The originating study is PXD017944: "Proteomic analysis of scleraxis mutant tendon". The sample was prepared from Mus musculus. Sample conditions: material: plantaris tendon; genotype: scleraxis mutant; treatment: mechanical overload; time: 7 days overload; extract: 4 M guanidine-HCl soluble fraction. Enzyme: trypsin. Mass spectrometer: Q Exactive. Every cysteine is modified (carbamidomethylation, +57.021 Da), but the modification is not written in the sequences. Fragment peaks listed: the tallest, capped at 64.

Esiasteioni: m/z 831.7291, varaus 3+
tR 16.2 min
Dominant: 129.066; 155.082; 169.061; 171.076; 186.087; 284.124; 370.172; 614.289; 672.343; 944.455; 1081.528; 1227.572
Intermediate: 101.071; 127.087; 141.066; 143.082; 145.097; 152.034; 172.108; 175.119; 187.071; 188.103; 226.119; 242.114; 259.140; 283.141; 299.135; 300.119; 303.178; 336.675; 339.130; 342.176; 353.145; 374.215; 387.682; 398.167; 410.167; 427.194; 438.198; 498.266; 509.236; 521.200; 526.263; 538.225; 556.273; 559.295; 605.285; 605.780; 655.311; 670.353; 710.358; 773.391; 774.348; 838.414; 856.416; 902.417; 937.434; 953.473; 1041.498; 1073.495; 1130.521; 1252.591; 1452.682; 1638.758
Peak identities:
m/z 175.119: y(1) +R
m/z 303.178: y(3) +GA
m/z 374.215: y(4) +A
m/z 559.295: y(6) +GQ
m/z 672.343: y(7) +P[+15.9949]
m/z 336.675: y(7)^2
m/z 773.391: y(8) +T
m/z 944.455: y(10) +NG
m/z 1073.495: y(11) +E
m/z 1130.521: y(12) +G
m/z 1227.572: y(13) +P
m/z 614.289: y(13)^2
m/z 186.087: b(2) +GQ
m/z 299.135: b(3) +P[+15.9949]
m/z 427.194: b(5) +GA
m/z 655.311: y(7)-NH3
m/z 605.285: y(13)-H2O^2
m/z 605.780: y(13)-NH3^2
m/z 169.061: b(2)-NH3
m/z 339.130: b(4)-NH3
m/z 410.167: b(5)-NH3
m/z 538.225: b(6)-NH3
m/z 902.417: b(20)-H2O^2
m/z 127.087: int. PG-CO
m/z 129.066: int. GA
m/z 143.082: int. P[+15.9949]G-CO
m/z 155.082: int. PG
m/z 171.076: int. P[+15.9949]G
m/z 187.071: int. GE
m/z 226.119: int. GAP
m/z 242.114: int. QP[+15.9949]
m/z 283.141: int. GAPG
m/z 284.124: int. PGE
m/z 300.119: int. GEP[+15.9949]
m/z 370.172: int. QP[+15.9949]GA
m/z 398.167: int. PGEN
m/z 526.263: int. P[+15.9949]GAQGV
m/z 101.071: imm Q
Candidates, best first:
1. GQP[+15.9949]GAQGVKGEP[+15.9949]GAPGENGTP[+15.9949]GQAGAR, 70%